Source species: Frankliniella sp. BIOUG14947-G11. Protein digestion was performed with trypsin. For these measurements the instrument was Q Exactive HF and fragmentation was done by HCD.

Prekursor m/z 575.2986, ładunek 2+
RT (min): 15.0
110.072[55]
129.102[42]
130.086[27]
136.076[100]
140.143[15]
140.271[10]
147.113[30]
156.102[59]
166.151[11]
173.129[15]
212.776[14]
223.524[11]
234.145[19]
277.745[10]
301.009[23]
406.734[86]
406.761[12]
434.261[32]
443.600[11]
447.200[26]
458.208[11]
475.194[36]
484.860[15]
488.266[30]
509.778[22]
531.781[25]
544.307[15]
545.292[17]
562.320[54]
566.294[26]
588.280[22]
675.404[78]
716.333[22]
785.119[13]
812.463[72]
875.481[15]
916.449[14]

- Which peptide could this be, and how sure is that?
  1. SSYHIQK(+72.02)SK, 90%

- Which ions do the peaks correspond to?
  110.072 immonium H, 129.102 y1-H2O, 130.086 y1-NH3, 136.076 immonium Y, 147.113 y1, 234.145 y2, 406.734 y6 2+, 434.261 y3, 447.200 a4, 475.194 b4, 488.266 y7 2+, 531.781 y8 2+, 544.307 y4-H2O, 545.292 y4-NH3, 562.320 y4, 566.294 p-H2O 2+, 588.280 b5, 675.404 y5, 716.333 b6, 812.463 y6, 916.449 b7

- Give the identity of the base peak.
  The ion observed at m/z 136.076 is immonium Y. It represents the immonium ion of tyrosine.